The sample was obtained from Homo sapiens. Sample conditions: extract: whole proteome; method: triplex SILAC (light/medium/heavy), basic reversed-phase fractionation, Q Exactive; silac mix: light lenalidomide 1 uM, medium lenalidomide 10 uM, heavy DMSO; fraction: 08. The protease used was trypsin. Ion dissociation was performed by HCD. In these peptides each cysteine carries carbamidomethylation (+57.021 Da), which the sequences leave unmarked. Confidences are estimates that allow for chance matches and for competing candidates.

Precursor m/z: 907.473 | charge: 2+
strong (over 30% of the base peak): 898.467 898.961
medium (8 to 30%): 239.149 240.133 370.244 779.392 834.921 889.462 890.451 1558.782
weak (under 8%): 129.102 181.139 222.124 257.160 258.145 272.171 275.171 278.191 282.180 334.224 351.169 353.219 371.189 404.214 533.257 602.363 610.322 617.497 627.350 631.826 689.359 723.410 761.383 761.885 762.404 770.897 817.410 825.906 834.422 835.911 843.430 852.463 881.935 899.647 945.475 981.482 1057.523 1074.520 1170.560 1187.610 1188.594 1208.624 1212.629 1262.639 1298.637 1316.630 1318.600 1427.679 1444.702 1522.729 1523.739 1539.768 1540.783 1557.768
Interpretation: QKLQELEQQREEQK
Match probability: 0.99
Modified residues: none | Formula: C75H128N24O28 | Explained intensity: 76% | Protein: A-kinase anchor protein 17A (AKAP17A, Q02040) | Residues: 276-289 | Observed mass: 1812.931 Da | Residues the ladder does not order: none
Ions assigned:
- y2, 275.171
- y3, 404.214
- y4, 533.257
- y5, 689.359
- y6, 817.410
- y7, 945.475
- y8, 1074.520
- y9, 1187.610
- y10, 1316.630
- y11, 1444.702
- y12, 1557.768
- y12^2, 779.392
- y13^2, 843.430
- b2, 257.160
- b3, 370.244
- b5, 627.350
- b12, 1539.768
- b13^2, 834.422
- y1-H2O, 129.102
- y2-NH3, 258.145
- y9-NH3, 1170.560
- y10-H2O, 1298.637
- y11-NH3, 1427.679
- y12-NH3, 1540.783
- y13-NH3^2, 834.921
- b2-H2O, 239.149
- b2-NH3, 240.133
- b3-NH3, 353.219
- b5-NH3, 610.322
- b6-NH3, 723.410
- b12-NH3, 1522.729
- b12-H2O^2, 761.383
- b12-NH3^2, 761.885
- b13-NH3^2, 825.906
- precursor-H2O^2, 898.467
- precursor-NH3^2, 898.961
- b12-NH3 isotope, 1523.739
- y12 isotope, 1558.782